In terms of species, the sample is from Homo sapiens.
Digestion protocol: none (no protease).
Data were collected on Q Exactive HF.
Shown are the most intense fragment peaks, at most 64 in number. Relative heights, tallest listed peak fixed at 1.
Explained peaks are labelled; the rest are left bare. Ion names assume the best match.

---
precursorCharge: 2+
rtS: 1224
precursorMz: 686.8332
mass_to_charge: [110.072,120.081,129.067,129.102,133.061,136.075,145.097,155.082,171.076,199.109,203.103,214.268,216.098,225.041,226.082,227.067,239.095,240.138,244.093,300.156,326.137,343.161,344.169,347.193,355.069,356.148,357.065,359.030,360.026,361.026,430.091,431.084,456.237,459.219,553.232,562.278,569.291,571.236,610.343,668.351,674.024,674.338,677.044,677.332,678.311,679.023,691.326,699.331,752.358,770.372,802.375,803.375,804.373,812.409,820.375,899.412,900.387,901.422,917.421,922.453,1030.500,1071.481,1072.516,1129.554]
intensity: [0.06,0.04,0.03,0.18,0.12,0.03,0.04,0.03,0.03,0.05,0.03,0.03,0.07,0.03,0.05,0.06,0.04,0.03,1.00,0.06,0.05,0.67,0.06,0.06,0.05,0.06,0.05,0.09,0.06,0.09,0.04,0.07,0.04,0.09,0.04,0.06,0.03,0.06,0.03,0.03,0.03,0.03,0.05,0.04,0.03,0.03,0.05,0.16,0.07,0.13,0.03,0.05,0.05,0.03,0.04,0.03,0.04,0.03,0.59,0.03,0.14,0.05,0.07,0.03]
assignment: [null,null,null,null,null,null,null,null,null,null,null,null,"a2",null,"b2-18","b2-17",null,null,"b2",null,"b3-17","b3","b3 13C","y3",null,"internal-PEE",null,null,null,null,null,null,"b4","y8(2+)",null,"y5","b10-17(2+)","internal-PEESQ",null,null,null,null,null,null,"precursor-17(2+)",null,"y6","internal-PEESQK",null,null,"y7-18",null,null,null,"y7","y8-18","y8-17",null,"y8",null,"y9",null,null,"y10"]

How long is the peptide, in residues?
Length: 12 residues.

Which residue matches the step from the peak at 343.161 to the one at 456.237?
The two peaks differ by 113.076; this matches leucine or isoleucine (L/I), residue mass 113.084.

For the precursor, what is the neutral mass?
Take the m/z, subtract 1.00728, multiply what remains by 2, and you get 1371.652 Da.

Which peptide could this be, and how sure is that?
DQVLPEESQKAE, confident, 99%

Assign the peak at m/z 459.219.
The ion y8(2+) gives the peak at m/z 459.219; it corresponds to the last 8 residues (PEESQKAE), charge 2+.